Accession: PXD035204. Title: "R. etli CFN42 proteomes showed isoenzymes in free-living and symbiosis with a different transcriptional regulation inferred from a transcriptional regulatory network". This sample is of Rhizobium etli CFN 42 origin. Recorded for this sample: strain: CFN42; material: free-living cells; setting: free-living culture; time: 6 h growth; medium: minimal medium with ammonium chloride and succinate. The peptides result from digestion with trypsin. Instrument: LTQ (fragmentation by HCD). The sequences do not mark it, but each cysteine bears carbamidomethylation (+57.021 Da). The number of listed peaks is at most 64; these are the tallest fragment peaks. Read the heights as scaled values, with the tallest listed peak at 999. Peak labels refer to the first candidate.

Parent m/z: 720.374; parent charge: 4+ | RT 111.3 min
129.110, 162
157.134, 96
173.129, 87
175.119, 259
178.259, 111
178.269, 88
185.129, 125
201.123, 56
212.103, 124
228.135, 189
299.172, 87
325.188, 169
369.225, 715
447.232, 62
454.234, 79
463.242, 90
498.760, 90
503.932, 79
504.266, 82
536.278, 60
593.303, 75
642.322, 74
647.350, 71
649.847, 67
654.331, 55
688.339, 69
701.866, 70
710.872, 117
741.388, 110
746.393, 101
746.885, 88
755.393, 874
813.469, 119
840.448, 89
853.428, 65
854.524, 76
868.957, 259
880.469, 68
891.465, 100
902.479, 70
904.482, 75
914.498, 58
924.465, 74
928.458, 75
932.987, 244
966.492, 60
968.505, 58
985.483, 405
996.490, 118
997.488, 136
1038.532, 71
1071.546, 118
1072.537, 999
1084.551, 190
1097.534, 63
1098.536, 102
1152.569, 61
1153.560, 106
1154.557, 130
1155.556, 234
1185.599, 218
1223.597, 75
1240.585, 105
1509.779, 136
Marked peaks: 175.12 y1 +R | 447.23 y4 +SGQ | 647.35 y6 +TV | 928.46 y9 +GSH | 985.48 y10 +G | 1084.55 y11 +V | 1185.60 y12 +T | 593.30 y12^2 | 649.85 y13^2 +L | 1509.78 y15 +PN | 755.39 y15^2 | 503.93 y15^3 | 840.45 y17^2 +GL | 868.96 y18^2 +G | 904.48 y19^2 +A | 932.99 y20^2 +G | 968.51 y21^2 +A | 746.39 y24^3 +VTT | 228.14 b2 +IN | 299.17 b3 +A | 642.32 b7 | 741.39 b8 +V | 1071.55 b12 | 853.43 y8-H2O | 746.89 y15-NH3^2 | 924.47 y20-NH3^2 | 997.49 b11-NH3 | 173.13 int. VT-CO | 201.12 int. VT | 212.10 int. PN | 325.19 int. LPN | 504.27 y15^3 iso1
Interpretation: INAASANVTTAGAGGLPNLTVGGSHTVSGQR 99%
PTMs: none; Bonds covered: 18 of 30; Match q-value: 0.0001; Precursor neutral mass: 2877.467 Da; Stretches of unproven order: I1-N2, A4-N7, G15-L16, P17-N18, G23-H25, T26-V27, S28-Q30